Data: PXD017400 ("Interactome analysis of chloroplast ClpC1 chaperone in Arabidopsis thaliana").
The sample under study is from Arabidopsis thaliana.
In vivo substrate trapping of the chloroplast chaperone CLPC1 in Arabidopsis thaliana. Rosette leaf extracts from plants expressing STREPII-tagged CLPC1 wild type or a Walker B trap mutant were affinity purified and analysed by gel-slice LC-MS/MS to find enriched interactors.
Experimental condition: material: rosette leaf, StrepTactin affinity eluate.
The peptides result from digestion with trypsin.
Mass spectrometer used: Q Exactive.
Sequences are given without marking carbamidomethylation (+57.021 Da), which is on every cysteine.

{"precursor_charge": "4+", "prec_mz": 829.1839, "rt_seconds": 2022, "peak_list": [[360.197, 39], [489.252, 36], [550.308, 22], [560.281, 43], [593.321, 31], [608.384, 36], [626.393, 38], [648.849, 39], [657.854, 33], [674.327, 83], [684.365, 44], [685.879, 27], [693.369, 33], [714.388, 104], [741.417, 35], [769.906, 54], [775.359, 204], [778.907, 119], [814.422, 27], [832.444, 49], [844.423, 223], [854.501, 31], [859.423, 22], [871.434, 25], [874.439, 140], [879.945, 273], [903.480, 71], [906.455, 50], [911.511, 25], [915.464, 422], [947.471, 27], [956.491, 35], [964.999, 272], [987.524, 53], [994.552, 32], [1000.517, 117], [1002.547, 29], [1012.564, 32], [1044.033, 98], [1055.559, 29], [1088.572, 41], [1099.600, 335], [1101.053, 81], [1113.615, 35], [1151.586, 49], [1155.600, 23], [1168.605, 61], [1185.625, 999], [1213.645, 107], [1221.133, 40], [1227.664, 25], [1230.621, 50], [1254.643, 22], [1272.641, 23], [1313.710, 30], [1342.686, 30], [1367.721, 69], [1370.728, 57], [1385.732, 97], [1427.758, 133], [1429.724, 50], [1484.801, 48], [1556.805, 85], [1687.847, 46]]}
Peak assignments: 360.197 is y3 | 560.281 is y5 | 593.321 is y11^2 | 608.384 is b6-H2O | 626.393 is b6 | 648.849 is b13-H2O^2 | 657.854 is b13^2 | 674.327 is y6 | 684.365 is b14-H2O^2 | 685.879 is y13^2 | 693.369 is b14^2 | 714.388 is y14^2 | 741.417 is b7 | 769.906 is b16-NH3^2 | 778.907 is y15^2 | 844.423 is y16^2 | 854.501 is b8 | 871.434 is y17-NH3^2 | 874.439 is y8 | 879.945 is y17^2 | 906.455 is y18-H2O^2 | 911.511 is b9 | 915.464 is y18^2 | 956.491 is y19-NH3^2 | 964.999 is y19^2 | 987.524 is y9 | 994.552 is b10-H2O | 1000.517 is y20^2 | 1012.564 is b10 | 1044.033 is y21^2 | 1088.572 is y10 | 1101.053 is y22^2 | 1113.615 is b11 | 1151.586 is y23^2 | 1155.600 is b24-NH3^2 | 1168.605 is y11-NH3 | 1185.625 is y11 | 1227.664 is b12 | 1230.621 is y25^2 | 1313.710 is y12 | 1367.721 is b14-H2O | 1370.728 is y13 | 1385.732 is b14 | 1427.758 is y14 | 1429.724 is y29^2 | 1484.801 is b15 | 1556.805 is y15 | 1687.847 is y16
First choice: EKVVGIDLGTTNSAVAAMEGGKPTIVTNAEGQR (0.99)
Molecular formula: C139H237N41O50S
Cleavages seen: 24 of 32
Measured neutral mass: 3312.706 Da
Termini: one end was not made by the enzyme